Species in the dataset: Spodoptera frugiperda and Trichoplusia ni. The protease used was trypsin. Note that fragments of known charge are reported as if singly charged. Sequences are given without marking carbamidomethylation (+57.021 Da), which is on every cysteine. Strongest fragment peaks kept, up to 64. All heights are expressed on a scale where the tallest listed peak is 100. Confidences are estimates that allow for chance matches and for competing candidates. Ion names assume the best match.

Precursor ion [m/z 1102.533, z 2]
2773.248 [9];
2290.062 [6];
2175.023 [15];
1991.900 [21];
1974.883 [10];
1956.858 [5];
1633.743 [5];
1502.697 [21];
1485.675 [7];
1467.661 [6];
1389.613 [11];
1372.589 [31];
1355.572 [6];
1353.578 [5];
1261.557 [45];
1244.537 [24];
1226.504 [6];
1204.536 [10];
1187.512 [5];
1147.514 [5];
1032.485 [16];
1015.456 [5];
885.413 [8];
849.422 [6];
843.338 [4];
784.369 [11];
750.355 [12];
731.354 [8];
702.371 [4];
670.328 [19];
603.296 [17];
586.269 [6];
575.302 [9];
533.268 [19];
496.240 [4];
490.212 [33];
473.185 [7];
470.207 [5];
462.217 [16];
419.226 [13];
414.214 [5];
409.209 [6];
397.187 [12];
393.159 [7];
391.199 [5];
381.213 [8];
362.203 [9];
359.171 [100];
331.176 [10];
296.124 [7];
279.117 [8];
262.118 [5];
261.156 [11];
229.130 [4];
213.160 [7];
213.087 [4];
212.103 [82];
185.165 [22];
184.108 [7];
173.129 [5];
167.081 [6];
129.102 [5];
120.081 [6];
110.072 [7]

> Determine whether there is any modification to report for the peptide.
None to report.

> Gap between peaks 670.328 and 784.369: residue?
They sit 114.041 apart, and that matches asparagine (N) (residue mass 114.043).

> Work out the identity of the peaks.
261.156 y3
362.203 y4
419.226 y5
533.268 y6
670.328 y7
784.369 y8
885.413 y9
1032.485 y10
1147.514 y11
1204.536 y12
1261.557 y13
1389.613 y14
1502.697 y15
1633.743 y16
1991.900 y19
213.160 b2
702.371 b6
129.102 y1-18
1015.456 y10-17
1187.512 y12-17
1244.537 y13-17
1372.589 y14-17
1485.675 y15-17
1974.883 y19-17
185.165 a2
184.108 internal PN-28
212.103 internal PN
262.118 internal NF
279.117 internal FM
359.171 internal PNF
393.159 internal NFM
490.212 internal PNFM
603.296 internal PNFML
731.354 internal PNFMLQ
110.072 imm H
120.081 imm F

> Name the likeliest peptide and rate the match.
* VIPNFMLQGGDFTNHNGTGGK - near certain, 99%

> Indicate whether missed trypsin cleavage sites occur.
It has none.

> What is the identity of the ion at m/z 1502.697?
For m/z 1502.697, the assignment is y15: the last 15 residues (LQGGDFTNHNGTGGK), charge 1+.